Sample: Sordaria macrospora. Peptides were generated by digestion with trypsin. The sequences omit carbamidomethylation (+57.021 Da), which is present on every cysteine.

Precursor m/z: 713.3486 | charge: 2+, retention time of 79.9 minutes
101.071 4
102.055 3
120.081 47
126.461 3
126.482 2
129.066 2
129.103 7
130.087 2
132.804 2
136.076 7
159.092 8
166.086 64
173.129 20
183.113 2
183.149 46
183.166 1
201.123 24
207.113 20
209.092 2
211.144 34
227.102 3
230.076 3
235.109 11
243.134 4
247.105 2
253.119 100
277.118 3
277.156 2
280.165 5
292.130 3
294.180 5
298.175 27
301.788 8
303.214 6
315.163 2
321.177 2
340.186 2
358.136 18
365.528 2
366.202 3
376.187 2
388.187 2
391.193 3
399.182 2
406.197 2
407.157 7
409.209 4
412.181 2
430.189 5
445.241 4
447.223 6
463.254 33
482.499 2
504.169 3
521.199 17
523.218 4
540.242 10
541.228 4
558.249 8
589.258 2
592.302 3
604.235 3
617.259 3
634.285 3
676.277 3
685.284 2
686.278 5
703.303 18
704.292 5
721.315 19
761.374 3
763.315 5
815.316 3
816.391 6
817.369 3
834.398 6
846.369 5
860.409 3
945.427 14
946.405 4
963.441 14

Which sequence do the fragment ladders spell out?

The precursor at m/z 713.3486, charge 2+, has a neutral mass of 1424.683 Da.

y series, C-terminal residue first, counted from water plus a proton (19.018):
y1 166.086: +147.068 = F
y2 253.119: +87.033 = S
y3 366.202: +113.083 = L/I
y4 463.254: +97.052 = P
y5 592.302: +129.048 = E
Final y -> MH+: 833.39 = an open gap

The b series is read from the N-terminus and starts from a proton (1.007):
b2 201.123: +200.116 = tentatively L/I + S, or T + V, order unknown
b3 315.163: +114.040 = N
b4 430.189: +115.026 = D
b5 558.249: +128.060 = Q
b6 721.315: +163.066 = Y
b7 834.398: +113.083 = L/I
b8 963.441: +129.043 = E

Partial sequence: [200.116 Da]NDQYLEPLSF. Read L as L or I.

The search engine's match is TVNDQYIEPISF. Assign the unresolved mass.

TV accounts for the 200.116 gap (calc. 200.116).
The peptide's calculated mass is 1424.682 Da.

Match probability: 0.99
Fragment ions: 101.07 -> imm Q, 102.06 -> imm E, 120.08 -> imm F, 136.08 -> imm Y, 166.09 -> y1, 173.13 -> a2, 183.11 -> b2-H2O, 183.15 -> int PI-CO, 201.12 -> b2, 209.09 -> int EP-H2O, 211.14 -> int PI, 227.10 -> int EP, 230.08 -> int ND, 235.11 -> y2-H2O, 243.13 -> int IE, 253.12 -> y2, 277.16 -> int YI, 280.17 -> int PIS-H2O, 292.13 -> int QY, 298.18 -> int PIS, 315.16 -> b3, 340.19 -> int IEP, 358.14 -> int NDQ, 366.20 -> y3, 388.19 -> int YIE-H2O, 406.20 -> int YIE, 407.16 -> int DQY, 412.18 -> b4-H2O, 430.19 -> b4, 445.24 -> y4-H2O, 463.25 -> y4, 521.20 -> int NDQY, 540.24 -> b5-H2O, 541.23 -> b5-NH3, 558.25 -> b5, 592.30 -> y5, 703.30 -> b6-H2O, 704.29 -> b6-NH3, 721.32 -> b6, 816.39 -> b7-H2O, 817.37 -> b7-NH3, 834.40 -> b7, 945.43 -> b8-H2O, 946.41 -> b8-NH3, 963.44 -> b8